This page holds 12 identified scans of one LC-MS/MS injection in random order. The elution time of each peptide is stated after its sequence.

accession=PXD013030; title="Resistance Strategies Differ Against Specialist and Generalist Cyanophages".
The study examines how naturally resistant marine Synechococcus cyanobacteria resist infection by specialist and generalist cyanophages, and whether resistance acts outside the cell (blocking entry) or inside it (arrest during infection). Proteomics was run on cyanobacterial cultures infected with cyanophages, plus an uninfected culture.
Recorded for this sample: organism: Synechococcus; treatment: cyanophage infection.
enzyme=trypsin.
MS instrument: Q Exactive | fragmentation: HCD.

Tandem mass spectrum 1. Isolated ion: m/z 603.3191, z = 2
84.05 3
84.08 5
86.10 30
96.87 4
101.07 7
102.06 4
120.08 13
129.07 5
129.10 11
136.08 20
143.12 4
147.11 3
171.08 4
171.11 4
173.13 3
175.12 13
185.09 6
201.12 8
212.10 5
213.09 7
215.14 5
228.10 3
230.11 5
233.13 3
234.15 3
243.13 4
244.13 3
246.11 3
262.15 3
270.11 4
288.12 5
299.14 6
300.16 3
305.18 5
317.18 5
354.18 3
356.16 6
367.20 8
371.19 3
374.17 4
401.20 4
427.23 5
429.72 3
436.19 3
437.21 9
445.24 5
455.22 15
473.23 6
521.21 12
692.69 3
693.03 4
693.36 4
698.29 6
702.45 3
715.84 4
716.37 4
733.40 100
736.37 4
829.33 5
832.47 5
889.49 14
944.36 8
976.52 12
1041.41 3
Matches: {"GATSGVPFNLSR": 0.99}
Peak annotations: imm(L/I) 86.10 | a2 101.07 | imm(F) 120.08 | b2 129.07 | internal-LS-CO 173.13 | y1 175.12 | internal-LS 201.12 | b3-H2O 212.10 | internal-TSG-H2O 228.10 | b3 230.11 | internal-SGV 244.13 | internal-TSG 246.11 | y2 262.15 | b4-H2O 299.14 | b5-H2O 356.16 | y6++ 367.20 | b5 374.17 | a6 445.24 | b6-H2O 455.22 | b6 473.23 | y6-NH3 716.37 | y6 733.40 | y7 832.47 | y8 889.49 | y9 976.52
tR = 129.2 min

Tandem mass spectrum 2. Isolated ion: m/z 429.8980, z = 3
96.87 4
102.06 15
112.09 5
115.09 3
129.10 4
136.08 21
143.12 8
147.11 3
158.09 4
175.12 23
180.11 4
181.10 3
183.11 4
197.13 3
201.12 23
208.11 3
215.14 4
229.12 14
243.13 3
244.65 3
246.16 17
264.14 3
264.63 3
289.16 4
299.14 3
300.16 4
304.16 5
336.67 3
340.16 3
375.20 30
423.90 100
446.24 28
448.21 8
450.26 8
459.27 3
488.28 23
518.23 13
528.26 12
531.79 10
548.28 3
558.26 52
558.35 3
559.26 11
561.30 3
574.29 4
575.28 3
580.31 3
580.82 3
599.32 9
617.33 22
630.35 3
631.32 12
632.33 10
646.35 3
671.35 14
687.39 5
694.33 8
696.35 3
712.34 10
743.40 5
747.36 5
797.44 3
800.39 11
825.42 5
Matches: {"QPYRPSIAAER": 0.99}
Peak annotations: imm(E) 102.06 | imm(R-NH3) 112.09 | imm(Y) 136.08 | y1-NH3 158.09 | y1 175.12 | internal-SI-H2O 183.11 | internal-SI 201.12 | b2-H2O 208.11 | b4-H2O++ 264.14 | b4-NH3++ 264.63 | y2 304.16 | y3 375.20 | precursor-H2O+++ 423.90 | y4 446.24 | y8++ 450.26 | b4-NH3 528.26 | y9++ 531.79 | b10-H2O++ 548.28 | y10++ 580.31 | y6 646.35 | b6-NH3 712.34 | y7 743.40 | b7-NH3 825.42
Another precursor seems to contribute: RQASDIEIEAR [z=3] - y2 246.16 | y4 488.28 | b5 558.26 | y5 617.33 | b6 671.35 | b7 800.39
tR = 71.6 min

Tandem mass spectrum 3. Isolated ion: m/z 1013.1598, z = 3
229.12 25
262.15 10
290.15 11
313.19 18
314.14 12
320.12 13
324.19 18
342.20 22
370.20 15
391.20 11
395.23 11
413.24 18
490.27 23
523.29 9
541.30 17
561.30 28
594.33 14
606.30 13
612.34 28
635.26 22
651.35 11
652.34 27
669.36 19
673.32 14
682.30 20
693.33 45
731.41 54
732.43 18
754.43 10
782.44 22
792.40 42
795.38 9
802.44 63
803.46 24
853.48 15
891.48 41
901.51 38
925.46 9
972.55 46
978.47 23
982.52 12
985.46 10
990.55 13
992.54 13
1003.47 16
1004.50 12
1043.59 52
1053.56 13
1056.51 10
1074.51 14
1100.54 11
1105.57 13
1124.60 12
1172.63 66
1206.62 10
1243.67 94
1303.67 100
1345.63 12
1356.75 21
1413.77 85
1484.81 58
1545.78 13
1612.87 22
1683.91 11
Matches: {"FGDVTDPASIAAEAFNQPTDVVVSC(cam)LASR": 0.99}
Peak annotations: y2 262.15 | internal-TDP 314.14 | b3 320.12 | internal-DVVV 413.24 | y5 606.30 | b6 635.26 | y12++ 652.34 | y6 693.33 | y7 792.40 | y8 891.48 | b10-H2O 985.46 | y9 990.55 | b10 1003.47 | b11-H2O 1056.51 | b11 1074.51 | y10 1105.57 | y11 1206.62 | y12 1303.67 | b14 1345.63 | y14 1545.78
tR = 226.8 min

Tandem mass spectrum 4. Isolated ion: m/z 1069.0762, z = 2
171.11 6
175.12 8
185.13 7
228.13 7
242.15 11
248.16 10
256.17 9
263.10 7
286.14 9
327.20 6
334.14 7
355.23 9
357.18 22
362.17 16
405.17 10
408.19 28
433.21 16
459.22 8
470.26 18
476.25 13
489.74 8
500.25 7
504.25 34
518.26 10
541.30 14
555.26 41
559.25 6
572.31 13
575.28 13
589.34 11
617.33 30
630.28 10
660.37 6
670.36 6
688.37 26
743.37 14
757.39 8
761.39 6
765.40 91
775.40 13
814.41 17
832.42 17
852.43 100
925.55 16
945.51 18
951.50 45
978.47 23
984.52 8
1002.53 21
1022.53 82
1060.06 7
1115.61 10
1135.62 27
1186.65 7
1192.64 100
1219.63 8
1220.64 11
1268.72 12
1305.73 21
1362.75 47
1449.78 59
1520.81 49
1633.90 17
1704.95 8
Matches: {"FDVAALASGLGIAVSPIFC(cam)TK": 0.99}
Peak annotations: internal-VA 171.11 | internal-AL 185.13 | internal-GLG 228.13 | internal-VAA 242.15 | y2 248.16 | internal-AAL 256.17 | b2 263.10 | internal-DVA 286.14 | internal-AALA 327.20 | internal-VAAL 355.23 | internal-DVAA 357.18 | b3 362.17 | y3 408.19 | b4 433.21 | a5 476.25 | b5 504.25 | y4 555.26 | a6 589.34 | b6 617.33 | a7 660.37 | b7 688.37 | b8-H2O 757.39 | y6 765.40 | b8 775.40 | b9-H2O 814.41 | b9 832.42 | y7 852.43 | b10 945.51 | y8 951.50 | b11-H2O 984.52 | b11 1002.53 | y9 1022.53 | precursor-H2O++ 1060.06 | b12 1115.61 | y10 1135.62 | b13 1186.65 | y11 1192.64 | y12 1305.73 | y13 1362.75 | y14 1449.78 | y15 1520.81 | y16 1633.90
tR = 228.0 min

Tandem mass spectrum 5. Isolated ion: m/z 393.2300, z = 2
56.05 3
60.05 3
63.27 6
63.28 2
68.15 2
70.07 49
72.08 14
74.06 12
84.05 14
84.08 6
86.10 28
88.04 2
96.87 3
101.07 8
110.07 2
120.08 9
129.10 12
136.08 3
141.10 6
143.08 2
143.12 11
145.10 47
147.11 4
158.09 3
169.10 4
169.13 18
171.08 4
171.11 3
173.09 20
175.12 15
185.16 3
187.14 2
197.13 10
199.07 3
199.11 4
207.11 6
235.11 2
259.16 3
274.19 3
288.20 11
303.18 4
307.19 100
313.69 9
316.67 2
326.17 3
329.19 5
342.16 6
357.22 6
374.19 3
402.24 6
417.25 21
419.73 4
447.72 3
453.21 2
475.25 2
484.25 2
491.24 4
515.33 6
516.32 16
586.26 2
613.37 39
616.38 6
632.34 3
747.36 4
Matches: {"TAPVEIR": 0.99}
Peak annotations: imm(P) 70.07 | imm(V) 72.08 | a1 74.06 | imm(E-H2O) 84.05 | imm(L/I) 86.10 | internal-AP-CO 141.10 | a2 145.10 | y1-NH3 158.09 | internal-AP 169.10 | internal-PV-CO 169.13 | b2 173.09 | y1 175.12 | internal-PV 197.13 | y2 288.20 | y5++ 307.19 | internal-PVE 326.17 | y3 417.25 | y4 516.32 | y5 613.37
tR = 65.5 min

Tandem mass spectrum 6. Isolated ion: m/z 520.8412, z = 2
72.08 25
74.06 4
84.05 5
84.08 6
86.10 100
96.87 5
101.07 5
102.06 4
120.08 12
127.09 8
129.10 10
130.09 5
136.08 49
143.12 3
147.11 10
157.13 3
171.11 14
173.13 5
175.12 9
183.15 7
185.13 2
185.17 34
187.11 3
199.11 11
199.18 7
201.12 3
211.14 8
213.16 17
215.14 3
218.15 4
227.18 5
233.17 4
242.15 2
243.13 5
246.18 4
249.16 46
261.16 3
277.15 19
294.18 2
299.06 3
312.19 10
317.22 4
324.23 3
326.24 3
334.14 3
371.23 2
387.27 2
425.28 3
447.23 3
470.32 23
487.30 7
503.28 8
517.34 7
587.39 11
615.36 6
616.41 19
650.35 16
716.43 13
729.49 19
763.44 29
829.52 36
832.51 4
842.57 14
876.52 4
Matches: {"TPLLVSALVK": 0.99}
Peak annotations: imm(V) 72.08 | a1 74.06 | imm(K-NH3) 84.08 | imm(L/I) 86.10 | y1-H2O 129.10 | y1-NH3 130.09 | y1 147.11 | a2 171.11 | b2 199.11 | y2 246.18 | b3-H2O 294.18 | b3 312.19 | internal-PLL 324.23 | internal-LLV 326.24 | internal-LVSA 371.23 | b4 425.28 | y9++ 470.32 | y5 517.34 | y6 616.41 | y7 729.49 | y8 842.57
Another precursor seems to contribute: YLLFADVAK [z=2] - y2 218.15 | b2 277.15 | y5 503.28 | y6 650.35 | y7 763.44 | y8 876.52
tR = 167.4 min

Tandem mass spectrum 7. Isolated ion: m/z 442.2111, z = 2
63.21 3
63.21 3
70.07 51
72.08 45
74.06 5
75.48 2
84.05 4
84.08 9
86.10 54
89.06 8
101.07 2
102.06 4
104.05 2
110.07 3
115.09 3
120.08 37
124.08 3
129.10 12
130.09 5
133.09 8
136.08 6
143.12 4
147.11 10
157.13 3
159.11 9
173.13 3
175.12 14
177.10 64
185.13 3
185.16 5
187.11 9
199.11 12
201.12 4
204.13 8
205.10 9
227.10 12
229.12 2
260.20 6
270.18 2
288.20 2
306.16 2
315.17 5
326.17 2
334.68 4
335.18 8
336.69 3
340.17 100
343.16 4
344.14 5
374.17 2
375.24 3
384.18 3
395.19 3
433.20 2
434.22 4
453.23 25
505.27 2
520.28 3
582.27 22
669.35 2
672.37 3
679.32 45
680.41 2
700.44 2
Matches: {"GFPEFMR": 0.98}
Peak annotations: imm(P) 70.07 | imm(E-H2O) 84.05 | imm(E) 102.06 | imm(M) 104.05 | imm(F) 120.08 | y1 175.12 | a2 177.10 | internal-PE-CO 199.11 | b2 205.10 | internal-PE 227.10 | y2 306.16 | y5++ 340.17 | internal-FPE 374.17 | precursor-H2O++ 433.20 | y3 453.23 | y4 582.27 | y5 679.32
tR = 144.8 min

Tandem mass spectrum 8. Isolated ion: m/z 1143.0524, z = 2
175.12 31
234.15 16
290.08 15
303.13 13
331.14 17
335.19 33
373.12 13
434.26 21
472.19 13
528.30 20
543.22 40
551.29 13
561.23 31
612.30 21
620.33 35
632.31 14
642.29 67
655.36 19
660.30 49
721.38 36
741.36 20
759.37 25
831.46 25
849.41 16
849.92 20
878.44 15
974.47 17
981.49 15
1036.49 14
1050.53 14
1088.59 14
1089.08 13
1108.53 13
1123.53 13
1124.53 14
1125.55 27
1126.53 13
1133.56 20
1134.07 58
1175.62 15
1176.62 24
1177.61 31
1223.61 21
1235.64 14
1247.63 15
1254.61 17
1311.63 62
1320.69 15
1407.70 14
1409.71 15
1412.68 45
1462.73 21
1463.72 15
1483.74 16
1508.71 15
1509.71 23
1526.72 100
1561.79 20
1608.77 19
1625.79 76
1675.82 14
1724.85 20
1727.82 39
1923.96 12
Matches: {"VAC(cam)ETVVNTGLC(cam)M(ox)ITGEVTSK": 0.99}
Peak annotations: y2 234.15 | internal-C(cam)E 290.08 | b3 331.14 | y3 335.19 | y4 434.26 | b5-H2O 543.22 | b5 561.23 | y6 620.33 | a6 632.31 | b6-H2O 642.29 | b6 660.30 | y7 721.38 | b7-H2O 741.36 | b7 759.37 | b9 974.47 | y9 981.49 | y10-H2O 1123.53 | y10-H2O isotope 1124.53 | y12-CH4SO 1247.63 | y11 1254.61 | y12 1311.63 | y13 1412.68 | y14-H2O 1508.71 | y14-NH3 1509.71 | y14 1526.72 | y15-CH4SO 1561.79 | y15-NH3 1608.77 | y15 1625.79 | y16 1724.85
tR = 172.3 min

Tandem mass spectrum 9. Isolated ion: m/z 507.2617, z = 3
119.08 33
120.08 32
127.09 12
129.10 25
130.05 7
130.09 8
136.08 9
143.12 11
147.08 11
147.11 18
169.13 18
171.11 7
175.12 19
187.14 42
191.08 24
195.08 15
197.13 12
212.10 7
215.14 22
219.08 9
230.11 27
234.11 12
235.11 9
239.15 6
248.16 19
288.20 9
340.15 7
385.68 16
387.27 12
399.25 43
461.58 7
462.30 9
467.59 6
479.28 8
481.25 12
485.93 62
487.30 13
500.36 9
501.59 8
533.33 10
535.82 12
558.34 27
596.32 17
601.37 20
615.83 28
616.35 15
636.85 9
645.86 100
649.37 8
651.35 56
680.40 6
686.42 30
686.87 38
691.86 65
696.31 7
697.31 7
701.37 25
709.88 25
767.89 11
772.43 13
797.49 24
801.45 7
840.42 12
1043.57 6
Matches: {"M(ox)AAC(cam)LRDGEIVLR": 0.99}
Peak annotations: y1 175.12 | a2 191.08 | b2 219.08 | y2 288.20 | y3 387.27 | y8++ 479.28 | precursor-CH4SO+++ 485.93 | y4 500.36 | precursor-NH3+++ 501.59 | y9++ 535.82 | y10++ 615.83 | y11++ 651.35 | y6 686.42 | y12++ 686.87 | y7 801.45
tR = 114.1 min

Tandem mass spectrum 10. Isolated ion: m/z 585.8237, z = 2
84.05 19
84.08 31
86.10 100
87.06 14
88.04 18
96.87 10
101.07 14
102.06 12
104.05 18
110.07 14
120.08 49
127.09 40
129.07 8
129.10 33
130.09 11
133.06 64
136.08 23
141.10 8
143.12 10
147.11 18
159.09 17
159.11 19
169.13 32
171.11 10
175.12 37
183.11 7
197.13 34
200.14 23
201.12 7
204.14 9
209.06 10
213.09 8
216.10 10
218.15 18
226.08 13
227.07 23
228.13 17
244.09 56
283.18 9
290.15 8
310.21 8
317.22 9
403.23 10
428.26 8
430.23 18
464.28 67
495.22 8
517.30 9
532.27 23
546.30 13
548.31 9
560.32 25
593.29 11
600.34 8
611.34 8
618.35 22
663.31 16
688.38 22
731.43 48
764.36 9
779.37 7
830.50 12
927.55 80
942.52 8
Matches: {"DQPVLTAELGK": 0.99}
Peak annotations: imm(E-H2O) 84.05 | imm(K-NH3) 84.08 | imm(L/I) 86.10 | a1 88.04 | imm(Q) 101.07 | imm(E) 102.06 | y1-H2O 129.10 | y1-NH3 130.09 | y1 147.11 | y2 204.14 | a2 216.10 | b2-H2O 226.08 | b2-NH3 227.07 | b2 244.09 | internal-PVL 310.21 | y3 317.22 | y9++ 464.28 | y5 517.30 | y6-H2O 600.34 | internal-PVLTAE 611.34 | y6 618.35 | y7 731.43 | y8 830.50 | y9 927.55
tR = 124.3 min

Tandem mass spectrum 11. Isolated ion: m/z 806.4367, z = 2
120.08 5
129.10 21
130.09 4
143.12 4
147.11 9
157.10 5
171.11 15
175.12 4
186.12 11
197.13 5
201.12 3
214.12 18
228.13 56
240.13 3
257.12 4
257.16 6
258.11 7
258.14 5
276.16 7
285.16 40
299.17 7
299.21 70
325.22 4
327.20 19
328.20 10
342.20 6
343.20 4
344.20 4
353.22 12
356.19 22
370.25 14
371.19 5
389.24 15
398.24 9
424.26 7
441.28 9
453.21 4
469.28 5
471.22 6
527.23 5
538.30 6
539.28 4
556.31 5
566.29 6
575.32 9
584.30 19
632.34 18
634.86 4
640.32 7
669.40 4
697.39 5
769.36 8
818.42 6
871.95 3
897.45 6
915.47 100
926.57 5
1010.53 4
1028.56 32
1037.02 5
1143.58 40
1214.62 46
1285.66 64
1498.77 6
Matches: {"IGGVAADLPWGWLEK": 0.90}
Peak annotations: y1-H2O 129.10 | y1-NH3 130.09 | a2 143.12 | y1 147.11 | internal-GV 157.10 | b2 171.11 | internal-GGV 214.12 | b3 228.13 | internal-AAD 258.11 | y2-H2O 258.14 | y2 276.16 | internal-GGVA 285.16 | internal-GVAA 299.17 | a4 299.21 | b4 327.20 | a5 370.25 | internal-AADL 371.19 | y3 389.24 | b5 398.24 | a6 441.28 | b6 469.28 | a7 556.31 | b7-H2O 566.29 | y4 575.32 | b7 584.30 | y5 632.34 | internal-PWGWL 640.32 | a8 669.40 | b8 697.39 | internal-PWGWLE 769.36 | y6 818.42 | y7 915.47 | y8 1028.56 | y9 1143.58 | y10 1214.62 | y11 1285.66 | y14 1498.77
tR = 225.7 min

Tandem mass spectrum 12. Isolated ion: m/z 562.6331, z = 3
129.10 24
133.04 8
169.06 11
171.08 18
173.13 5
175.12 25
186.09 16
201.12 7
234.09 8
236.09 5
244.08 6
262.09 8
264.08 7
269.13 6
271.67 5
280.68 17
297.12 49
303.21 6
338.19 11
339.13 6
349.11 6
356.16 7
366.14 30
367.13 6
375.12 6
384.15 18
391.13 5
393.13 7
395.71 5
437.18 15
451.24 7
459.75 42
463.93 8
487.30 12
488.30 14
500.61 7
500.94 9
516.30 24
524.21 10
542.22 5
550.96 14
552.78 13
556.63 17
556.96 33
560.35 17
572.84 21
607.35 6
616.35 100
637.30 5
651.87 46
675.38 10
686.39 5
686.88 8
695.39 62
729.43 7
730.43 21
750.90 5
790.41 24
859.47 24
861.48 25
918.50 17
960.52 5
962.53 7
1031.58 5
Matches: {"(pyro)-QGQSASLIKDDGSIKR": 0.99}
Peak annotations: b2 169.06 | internal-SL-CO 173.13 | y1 175.12 | internal-GQ 186.09 | internal-SL 201.12 | a3 269.13 | y5-H2O++ 271.67 | y5++ 280.68 | b3 297.12 | y2 303.21 | y6++ 338.19 | a4 356.16 | b4-H2O 366.14 | b4-NH3 367.13 | internal-DDGS 375.12 | b4 384.15 | y7++ 395.71 | b5-H2O 437.18 | y8-NH3++ 451.24 | y8++ 459.75 | y13+++ 463.93 | y9++ 516.30 | b6-H2O 524.21 | b6 542.22 | precursor-H2O+++ 556.63 | precursor-NH3+++ 556.96 | y5 560.35 | y10++ 572.84 | y11-H2O++ 607.35 | y11++ 616.35 | b7-H2O 637.30 | y12++ 651.87 | y6 675.38 | y13-H2O++ 686.39 | y13-NH3++ 686.88 | y13++ 695.39 | y14-NH3++ 750.90 | y7 790.41 | y8 918.50 | y9 1031.58
tR = 95.5 min